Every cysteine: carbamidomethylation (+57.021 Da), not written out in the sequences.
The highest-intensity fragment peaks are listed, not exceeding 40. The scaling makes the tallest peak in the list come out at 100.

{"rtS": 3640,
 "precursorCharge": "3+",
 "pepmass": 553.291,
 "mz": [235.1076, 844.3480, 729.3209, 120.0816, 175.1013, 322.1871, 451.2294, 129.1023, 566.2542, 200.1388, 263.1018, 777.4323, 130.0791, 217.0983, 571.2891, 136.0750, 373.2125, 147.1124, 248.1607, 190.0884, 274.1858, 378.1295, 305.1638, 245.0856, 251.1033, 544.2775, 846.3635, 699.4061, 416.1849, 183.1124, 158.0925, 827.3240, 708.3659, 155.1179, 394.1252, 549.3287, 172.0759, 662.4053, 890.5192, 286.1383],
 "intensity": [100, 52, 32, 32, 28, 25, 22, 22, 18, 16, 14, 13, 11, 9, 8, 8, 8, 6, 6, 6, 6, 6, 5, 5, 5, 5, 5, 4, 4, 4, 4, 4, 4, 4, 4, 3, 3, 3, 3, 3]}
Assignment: DREGIM[+15.9949]QLVINPEK - strong, 90%
Chemical formula: C70H120N20O24S; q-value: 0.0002; Species: Streptococcus pneumoniae; Measured neutral mass: 1656.851 Da; Order not shown by the fragments: D1-I5, M6-Q7, V9-N11, P12-E13
Peak labels:
y1-H2O	129.1023
y1	147.1124
y3	373.2125
b5	571.2891
y6	699.4061
b7	846.3635
Probably mixed in: DFDYDEFR, charge 2, m/z 553.72; its peaks: b2 263.1018, y2 322.1871, b3 378.1295, y3 451.2294, y5 729.3209, y6 844.3480

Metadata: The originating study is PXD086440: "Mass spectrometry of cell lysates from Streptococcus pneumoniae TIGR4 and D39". Organisms in this study: Streptococcus pneumoniae TIGR4 and Streptococcus pneumoniae D39. Sample details: strain: TIGR4; genotype: wild type; material: cell lysate; extract: size-exclusion fractions 4-5, >10 kDa, SDS-PAGE band. Digest: trypsin. MS/MS acquired on Q Exactive HF.